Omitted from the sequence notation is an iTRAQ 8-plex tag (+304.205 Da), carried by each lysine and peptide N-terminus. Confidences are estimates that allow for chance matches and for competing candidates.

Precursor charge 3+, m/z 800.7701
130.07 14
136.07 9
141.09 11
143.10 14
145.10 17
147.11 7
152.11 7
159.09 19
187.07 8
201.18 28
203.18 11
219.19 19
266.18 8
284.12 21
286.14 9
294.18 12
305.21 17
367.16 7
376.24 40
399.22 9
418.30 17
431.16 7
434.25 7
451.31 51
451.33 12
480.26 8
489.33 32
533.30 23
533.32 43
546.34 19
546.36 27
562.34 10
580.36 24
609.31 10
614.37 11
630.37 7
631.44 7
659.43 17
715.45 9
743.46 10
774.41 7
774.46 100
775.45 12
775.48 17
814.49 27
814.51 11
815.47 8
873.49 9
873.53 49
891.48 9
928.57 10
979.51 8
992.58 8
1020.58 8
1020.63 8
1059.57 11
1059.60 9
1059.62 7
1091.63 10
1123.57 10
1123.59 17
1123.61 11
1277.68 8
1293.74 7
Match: AIGIDVFAGEPADM[Oxidation]LEK, 99%
Modified residues: oxidation on M14 | Error: +0.7 ppm | Bond coverage: 11 of 16 | Source protein: Thermosome subunit (TEU_07875, A0A097QUV3) | Position in protein: 476-492 | Measured neutral mass: 2399.288 Da | Stretches of unproven order: G9-E10, P11-L15
Fragment annotation:
m/z 284.12: internal GEP
m/z 286.14: internal GID
m/z 305.21: whole tag
m/z 376.24: b1
m/z 451.31: y1
m/z 489.33: b2
m/z 546.36: b3
m/z 562.34: y2-H2O
m/z 580.36: y2
m/z 631.44: a4
m/z 659.43: b4
m/z 774.46: b5
m/z 873.53: b6
m/z 1020.58: b7
m/z 1091.63: b8
m/z 1123.59: y7
m/z 1277.68: b10

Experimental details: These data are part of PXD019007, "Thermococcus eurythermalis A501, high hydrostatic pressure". This one is from Thermococcus eurythermalis. Cells lysed in urea/thiourea/CHAPS, reduced, alkylated, acetone precipitated, trypsin digested, 8-plex iTRAQ labelled, pooled, SCX fractionated into 20 fractions; nano-LC C18 35 min gradient, TripleTOF 5600 IDA. Protein digestion was performed with trypsin. Which instrument? TripleTOF 5600.